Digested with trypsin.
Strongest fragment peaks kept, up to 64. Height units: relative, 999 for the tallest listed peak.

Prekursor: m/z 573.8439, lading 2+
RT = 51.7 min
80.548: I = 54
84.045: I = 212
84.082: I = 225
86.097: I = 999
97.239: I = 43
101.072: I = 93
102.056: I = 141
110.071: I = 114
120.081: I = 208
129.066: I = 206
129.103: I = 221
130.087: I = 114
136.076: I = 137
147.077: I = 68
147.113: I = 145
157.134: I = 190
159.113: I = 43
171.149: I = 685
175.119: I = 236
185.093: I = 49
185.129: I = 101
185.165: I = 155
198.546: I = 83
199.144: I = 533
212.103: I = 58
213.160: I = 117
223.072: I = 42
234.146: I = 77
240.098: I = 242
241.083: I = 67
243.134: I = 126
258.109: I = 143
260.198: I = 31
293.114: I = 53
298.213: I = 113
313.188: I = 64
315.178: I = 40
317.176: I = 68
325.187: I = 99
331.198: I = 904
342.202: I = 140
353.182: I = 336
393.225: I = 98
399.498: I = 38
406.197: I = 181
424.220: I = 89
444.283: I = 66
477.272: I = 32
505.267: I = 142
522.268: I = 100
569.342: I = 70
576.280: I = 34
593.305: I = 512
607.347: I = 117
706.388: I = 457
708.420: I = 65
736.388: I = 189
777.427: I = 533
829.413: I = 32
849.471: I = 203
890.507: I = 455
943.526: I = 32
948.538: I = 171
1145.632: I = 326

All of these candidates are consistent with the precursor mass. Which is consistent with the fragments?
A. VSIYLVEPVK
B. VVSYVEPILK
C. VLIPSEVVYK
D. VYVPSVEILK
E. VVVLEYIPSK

E = VVVLEYIPSK.

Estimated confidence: 99%
Peak labels:
84.045,Imm-E-H2O
84.082,Imm-K-NH3
86.097,Imm-L/I
102.056,Imm-E
129.103,y1-H2O
130.087,y1-NH3
136.076,Imm-Y
147.113,y1
171.149,a2
199.144,b2
234.146,y2
298.213,b3
313.188,y3-H2O
331.198,y3
342.202,internal-VLE
406.197,internal-LEY
444.283,y4
505.267,internal-VLEY
607.347,y5
736.388,y6
849.471,y7
948.538,y8
Probable co-eluting peptide: EQLAIAEFAR (2+), giving y1 175.119, b2 258.109, y3 393.225, y4 522.268, y5 593.305, y6 706.388, y7 777.427, y8 890.507